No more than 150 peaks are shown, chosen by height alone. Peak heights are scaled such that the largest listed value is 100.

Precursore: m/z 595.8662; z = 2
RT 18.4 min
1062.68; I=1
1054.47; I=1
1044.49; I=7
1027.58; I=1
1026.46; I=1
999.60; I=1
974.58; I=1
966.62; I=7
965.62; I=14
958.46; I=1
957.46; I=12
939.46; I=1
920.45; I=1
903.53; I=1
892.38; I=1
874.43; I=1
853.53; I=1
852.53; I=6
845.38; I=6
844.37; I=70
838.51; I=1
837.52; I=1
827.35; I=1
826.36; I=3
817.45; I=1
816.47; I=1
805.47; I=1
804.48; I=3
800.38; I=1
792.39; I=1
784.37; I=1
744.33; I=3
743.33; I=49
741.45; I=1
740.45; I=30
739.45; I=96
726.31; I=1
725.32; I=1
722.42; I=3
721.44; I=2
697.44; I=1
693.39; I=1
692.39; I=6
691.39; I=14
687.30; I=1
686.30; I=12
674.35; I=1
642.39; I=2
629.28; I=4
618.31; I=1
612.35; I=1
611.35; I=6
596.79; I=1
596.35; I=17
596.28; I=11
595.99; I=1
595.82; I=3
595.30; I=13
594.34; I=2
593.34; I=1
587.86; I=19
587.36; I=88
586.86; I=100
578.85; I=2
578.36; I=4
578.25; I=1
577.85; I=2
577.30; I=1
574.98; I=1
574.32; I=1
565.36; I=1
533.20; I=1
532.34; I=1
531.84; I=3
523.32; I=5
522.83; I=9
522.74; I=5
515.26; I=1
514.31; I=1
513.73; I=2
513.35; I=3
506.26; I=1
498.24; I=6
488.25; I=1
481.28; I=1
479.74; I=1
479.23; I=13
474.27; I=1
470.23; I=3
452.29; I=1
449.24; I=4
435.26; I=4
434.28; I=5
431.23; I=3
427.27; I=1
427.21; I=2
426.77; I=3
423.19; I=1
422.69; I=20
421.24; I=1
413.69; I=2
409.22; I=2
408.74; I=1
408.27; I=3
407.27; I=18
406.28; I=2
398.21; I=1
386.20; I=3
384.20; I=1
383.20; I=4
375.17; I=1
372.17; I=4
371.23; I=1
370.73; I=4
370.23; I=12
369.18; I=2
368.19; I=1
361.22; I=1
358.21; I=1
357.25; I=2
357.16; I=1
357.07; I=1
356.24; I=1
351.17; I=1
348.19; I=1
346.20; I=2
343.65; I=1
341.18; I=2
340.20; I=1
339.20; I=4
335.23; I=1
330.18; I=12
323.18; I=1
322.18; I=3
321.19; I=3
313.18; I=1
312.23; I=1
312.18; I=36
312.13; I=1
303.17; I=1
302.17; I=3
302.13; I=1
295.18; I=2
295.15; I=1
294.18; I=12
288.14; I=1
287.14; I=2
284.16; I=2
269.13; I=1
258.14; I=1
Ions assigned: [(321.19, "b(3)-H2O"), (322.18, "b(3)-NH3"), (323.18, "b(3)-NH3 13C"), (339.20, "b(3)"), (340.20, "b(3) 13C"), (357.25, "y(3)"), (361.22, "y(6)-H2O^2"), (370.23, "y(6)^2"), (370.73, "y(6)^2 13C"), (371.23, "y(6)^2 13C2"), (383.20, "internal PER"), (408.74, "b(7)-H2O^2"), (426.77, "y(7)^2"), (427.27, "y(7)^2 13C"), (434.28, "b(4)-H2O"), (435.26, "b(4)-NH3"), (452.29, "b(4)"), (513.35, "y(4)"), (522.83, "y(9)-H2O^2"), (523.32, "y(9)-NH3^2"), (531.84, "y(9)^2"), (532.34, "y(9)^2 13C"), (586.86, "precursor-H2O^2"), (587.36, "precursor-H2O^2 13C"), (593.34, "internal PERPI"), (642.39, "y(5)"), (721.44, "y(6)-H2O"), (722.42, "y(6)-NH3"), (739.45, "y(6)"), (740.45, "y(6) 13C"), (816.47, "b(7)-H2O"), (852.53, "y(7)"), (853.53, "y(7) 13C"), (965.62, "y(8)"), (966.62, "y(8) 13C")]
Sequences that fit:
1. QPLIPERPIK: high
Modifications: none
Elemental formula: C55H95N15O14
Monoisotopic mass: 1189.7183 Da
Precursor error: -0.4 ppm
Share of listed intensity explained: 46%
From protein: NADH-quinone oxidoreductase subunit C (nuoC, Q1D8S6)
Location: 135-144
Neutral mass: 1189.718 Da
Order not fixed by the main ion series: P8-K10
Another precursor seems to contribute: FSITGGMADHR/2 at m/z 596.28, with y(2) 312.18, b(3) 348.19, y(3) 427.21, b(4) 449.24, y(4) 498.24, b(5) 506.26, y(5) 629.28, y(6) 686.30, y(7) 743.33, y(8) 844.37, y(9) 957.46, y(10) 1044.49

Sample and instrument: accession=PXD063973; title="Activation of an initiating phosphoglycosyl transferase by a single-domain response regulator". The sample derives from Myxococcus xanthus DK 1622. The sample: strain: DK1622 background; material: cells. The enzyme used for digestion was trypsin. Recorded with HCD fragmentation (instrument: Orbitrap Exploris 480).